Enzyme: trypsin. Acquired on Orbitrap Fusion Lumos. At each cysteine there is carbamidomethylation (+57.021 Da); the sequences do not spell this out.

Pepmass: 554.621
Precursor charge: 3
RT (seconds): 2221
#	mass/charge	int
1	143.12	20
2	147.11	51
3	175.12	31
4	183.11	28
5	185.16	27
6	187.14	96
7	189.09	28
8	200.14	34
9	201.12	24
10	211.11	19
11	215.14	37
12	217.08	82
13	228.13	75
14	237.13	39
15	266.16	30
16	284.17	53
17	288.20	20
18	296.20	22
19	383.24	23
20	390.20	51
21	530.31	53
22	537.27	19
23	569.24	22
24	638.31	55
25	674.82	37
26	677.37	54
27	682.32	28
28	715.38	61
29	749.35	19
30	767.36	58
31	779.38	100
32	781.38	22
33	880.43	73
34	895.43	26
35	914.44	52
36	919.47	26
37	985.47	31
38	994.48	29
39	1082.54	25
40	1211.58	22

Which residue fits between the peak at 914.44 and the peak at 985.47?
The gap is 71.03, which matches alanine (A), residue mass 71.04.

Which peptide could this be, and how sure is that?
TLVHEYGGGAFFVHK
Confidence: very strong
Close rivals: none in contention

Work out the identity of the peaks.
y1+ 147.11, a2+ 187.14, b2+ 215.14, y2-H2O+ 266.16, y2+ 284.17, b3-H2O+ 296.20, y3+ 383.24, y4+ 530.31, y12++ 674.82, y5+ 677.37, b9+ 914.44, y9+ 919.47, b10+ 985.47, y10+ 1082.54, y11+ 1211.58

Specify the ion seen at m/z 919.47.
The ion at m/z 919.47 is y9+, corresponding to the last 9 residues (GGGAFFVHK), charge 1+.

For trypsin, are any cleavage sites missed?
No site was missed.

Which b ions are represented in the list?
b2, b9 and b10.

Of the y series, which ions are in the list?
y1, y2, y3, y4, y5, y9, y10, y11 and y12.